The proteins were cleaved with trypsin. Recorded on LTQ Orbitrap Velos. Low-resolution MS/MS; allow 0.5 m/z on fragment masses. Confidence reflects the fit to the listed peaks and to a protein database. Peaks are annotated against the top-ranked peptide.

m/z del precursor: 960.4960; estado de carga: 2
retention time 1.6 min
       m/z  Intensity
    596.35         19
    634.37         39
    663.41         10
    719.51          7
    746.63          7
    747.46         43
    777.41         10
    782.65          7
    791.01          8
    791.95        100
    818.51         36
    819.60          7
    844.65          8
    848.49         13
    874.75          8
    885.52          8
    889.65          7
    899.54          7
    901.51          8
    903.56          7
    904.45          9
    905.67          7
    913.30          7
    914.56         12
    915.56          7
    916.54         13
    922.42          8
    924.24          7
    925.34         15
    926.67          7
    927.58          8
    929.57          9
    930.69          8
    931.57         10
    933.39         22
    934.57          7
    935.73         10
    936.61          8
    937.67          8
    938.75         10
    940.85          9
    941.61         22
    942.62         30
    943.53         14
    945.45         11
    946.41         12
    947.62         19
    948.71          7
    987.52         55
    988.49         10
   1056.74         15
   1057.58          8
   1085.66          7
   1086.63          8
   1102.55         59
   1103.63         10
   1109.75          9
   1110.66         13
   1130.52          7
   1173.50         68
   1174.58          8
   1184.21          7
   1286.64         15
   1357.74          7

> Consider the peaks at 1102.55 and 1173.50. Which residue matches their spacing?
Taking the difference yields 70.95, in agreement with alanine (A), residue mass 71.04.

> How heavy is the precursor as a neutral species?
1918.977 Da, from (m/z − 1.00728) × 2.

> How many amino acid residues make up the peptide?
Its length is 17 residues.

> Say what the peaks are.
663.41 y5; 777.41 y6 +N; 987.52 y8 +PL; 1102.55 y9 +D; 1173.50 y10 +A; 1286.64 y11 +I; 1357.74 y12 +A; 791.95 y14++ +PQ; 848.49 y15++ +L; 634.37 b6; 747.46 b7 +I; 818.51 b8 +A; 933.39 b9 +D; 916.54 b9-NH3; 719.51 a7; 819.60 b8 13C; 934.57 b9 13C; 988.49 y8 13C; 1103.63 y9 13C; 1174.58 y10 13C

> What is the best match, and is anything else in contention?
[-17.0265]-QLLPQAIADPLNSQSWR, secure

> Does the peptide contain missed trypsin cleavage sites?
No missed cleavages.

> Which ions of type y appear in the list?
y5, y6, y8, y9, y10, y11, y12, y14 and y15.

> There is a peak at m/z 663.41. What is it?
m/z 663.41 is identified as y5, representing the last 5 residues (SQSWR), charge 1+.

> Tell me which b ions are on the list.
b6, b7, b8 and b9.